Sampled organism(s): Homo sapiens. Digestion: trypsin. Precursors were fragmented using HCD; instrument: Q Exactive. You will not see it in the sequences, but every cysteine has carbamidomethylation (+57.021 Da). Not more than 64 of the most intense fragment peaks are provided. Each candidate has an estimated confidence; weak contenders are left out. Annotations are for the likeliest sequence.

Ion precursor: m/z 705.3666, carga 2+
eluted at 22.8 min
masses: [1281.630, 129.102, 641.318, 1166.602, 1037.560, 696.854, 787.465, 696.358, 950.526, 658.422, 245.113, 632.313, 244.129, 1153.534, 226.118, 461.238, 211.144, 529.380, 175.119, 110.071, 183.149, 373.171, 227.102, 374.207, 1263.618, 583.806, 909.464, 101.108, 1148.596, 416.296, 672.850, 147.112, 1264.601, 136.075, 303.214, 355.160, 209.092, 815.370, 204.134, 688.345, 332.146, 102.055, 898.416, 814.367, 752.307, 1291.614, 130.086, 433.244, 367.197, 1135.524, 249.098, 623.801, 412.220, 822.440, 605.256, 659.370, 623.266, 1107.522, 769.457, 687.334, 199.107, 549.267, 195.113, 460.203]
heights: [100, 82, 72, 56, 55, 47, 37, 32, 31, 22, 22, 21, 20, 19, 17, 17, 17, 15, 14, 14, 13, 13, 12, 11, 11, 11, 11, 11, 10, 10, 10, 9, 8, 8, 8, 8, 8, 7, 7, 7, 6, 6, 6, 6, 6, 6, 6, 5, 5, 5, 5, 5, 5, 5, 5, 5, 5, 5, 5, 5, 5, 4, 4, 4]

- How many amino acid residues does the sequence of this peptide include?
  Length: 11 residues.

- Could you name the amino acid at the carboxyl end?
  K = lysine.

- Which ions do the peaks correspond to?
  y1 147.112 | y2 303.214 | y3 416.296 | y4 529.380 | y5 658.422 | y6 787.465 | y7 950.526 | y8 1037.560 | y9 1166.602 | y9²⁺ 583.806 | y10 1281.630 | y10²⁺ 641.318 | b2 244.129 | b3 373.171 | b4 460.203 | b5 623.266 | b6 752.307 | b9 1107.522 | b10 1263.618 | b10²⁺ 632.313 | y1-H2O 129.102 | y1-NH3 130.086 | y6-H2O 769.457 | y9-H2O 1148.596 | y10-NH3 1264.601 | b2-H2O 226.118 | b2-NH3 227.102 | b3-H2O 355.160 | b5-H2O 605.256 | b10-NH3²⁺ 623.801 | a1 101.108 | prec-H2O²⁺ 696.358 | prec-NH3²⁺ 696.854 | Imm-E 102.055 | Imm-Y 136.075

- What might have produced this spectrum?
  KDESYEELLRK (confidence 99%)

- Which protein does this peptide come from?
  Titin (TTN, Q8WZ42), residues 2023 to 2033.

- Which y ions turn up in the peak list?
  y1, y2, y3, y4, y5, y6, y7, y8, y9 and y10.